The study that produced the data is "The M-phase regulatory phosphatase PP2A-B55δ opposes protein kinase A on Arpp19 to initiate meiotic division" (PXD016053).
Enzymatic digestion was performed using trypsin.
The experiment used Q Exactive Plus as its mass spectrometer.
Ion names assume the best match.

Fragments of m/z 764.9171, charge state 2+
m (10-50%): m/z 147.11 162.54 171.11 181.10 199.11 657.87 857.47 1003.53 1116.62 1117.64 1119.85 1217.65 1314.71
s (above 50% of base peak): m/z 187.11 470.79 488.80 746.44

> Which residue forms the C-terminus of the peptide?
K (lysine).

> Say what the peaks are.
  147.11 y1 +K
  746.44 y6
  1003.53 y8 +EQ
  1116.62 y9 +L
  1217.65 y10 +T
  1314.71 y11 +P
  657.87 y11++
  857.47 y7-NH3
  187.11 a2
  171.11 int. PT-CO
  181.10 int. PT-H2O
  199.11 int. PT

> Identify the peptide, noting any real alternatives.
{"DVPTLEQPELFLK": "99%"}